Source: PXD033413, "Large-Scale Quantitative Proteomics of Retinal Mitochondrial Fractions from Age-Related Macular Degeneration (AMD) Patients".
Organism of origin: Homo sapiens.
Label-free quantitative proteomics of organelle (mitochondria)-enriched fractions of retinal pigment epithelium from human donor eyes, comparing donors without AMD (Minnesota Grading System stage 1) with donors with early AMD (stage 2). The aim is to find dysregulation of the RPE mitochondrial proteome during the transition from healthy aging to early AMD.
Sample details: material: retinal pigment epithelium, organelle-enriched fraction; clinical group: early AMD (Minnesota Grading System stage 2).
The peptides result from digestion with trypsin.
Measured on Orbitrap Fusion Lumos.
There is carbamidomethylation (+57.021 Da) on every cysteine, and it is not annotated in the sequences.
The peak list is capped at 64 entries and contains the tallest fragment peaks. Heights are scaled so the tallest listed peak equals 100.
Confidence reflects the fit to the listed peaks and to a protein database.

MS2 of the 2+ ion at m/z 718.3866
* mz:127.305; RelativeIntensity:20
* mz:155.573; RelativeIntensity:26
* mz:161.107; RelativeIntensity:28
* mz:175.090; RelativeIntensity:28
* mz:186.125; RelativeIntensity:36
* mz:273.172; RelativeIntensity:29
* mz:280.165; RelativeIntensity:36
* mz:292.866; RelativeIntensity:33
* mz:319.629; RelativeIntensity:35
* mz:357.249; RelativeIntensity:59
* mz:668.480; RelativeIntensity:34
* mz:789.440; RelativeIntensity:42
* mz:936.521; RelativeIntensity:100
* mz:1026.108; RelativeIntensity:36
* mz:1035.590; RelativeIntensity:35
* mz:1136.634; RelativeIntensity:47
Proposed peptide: MAPTVFLSMTPLK
Certainty: 90%
Calculated monoisotopic mass: 1434.7615 Da; Error: -2.0 ppm; Bond coverage: 4 of 12; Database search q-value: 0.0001; Protein match: Sideroflexin-4 (SFXN4, Q6P4A7); Taxon: Homo sapiens; Precursor neutral mass: 1434.759 Da
Identified fragments:
y3: 357.249
y8: 936.521
y9: 1035.590
y10: 1136.634
a2: 175.090